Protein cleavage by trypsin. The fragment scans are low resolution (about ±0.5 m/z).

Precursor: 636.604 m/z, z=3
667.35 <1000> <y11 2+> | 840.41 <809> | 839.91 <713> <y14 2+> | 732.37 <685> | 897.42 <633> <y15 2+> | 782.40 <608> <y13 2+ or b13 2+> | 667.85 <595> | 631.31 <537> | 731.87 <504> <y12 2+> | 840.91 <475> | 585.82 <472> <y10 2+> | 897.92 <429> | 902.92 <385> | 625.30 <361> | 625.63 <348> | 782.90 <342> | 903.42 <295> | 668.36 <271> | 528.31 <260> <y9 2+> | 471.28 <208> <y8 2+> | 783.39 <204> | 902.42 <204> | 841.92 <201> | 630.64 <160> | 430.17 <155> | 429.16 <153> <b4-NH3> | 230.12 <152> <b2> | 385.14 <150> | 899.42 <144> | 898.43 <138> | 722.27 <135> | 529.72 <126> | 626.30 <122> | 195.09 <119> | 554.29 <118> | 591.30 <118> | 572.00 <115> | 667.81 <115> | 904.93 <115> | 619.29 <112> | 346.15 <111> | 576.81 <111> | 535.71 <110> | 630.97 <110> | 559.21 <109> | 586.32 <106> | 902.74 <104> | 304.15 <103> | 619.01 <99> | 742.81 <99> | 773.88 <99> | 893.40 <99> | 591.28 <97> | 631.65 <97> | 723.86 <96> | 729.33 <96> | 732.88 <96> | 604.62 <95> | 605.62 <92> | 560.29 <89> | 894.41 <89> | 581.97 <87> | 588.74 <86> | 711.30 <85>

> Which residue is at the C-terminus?
Lysine, K.

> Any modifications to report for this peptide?
No reportable modification.

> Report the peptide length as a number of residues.
It has 16 residues.

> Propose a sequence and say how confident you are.
NDDTEYDNHSFQPTPK (99%)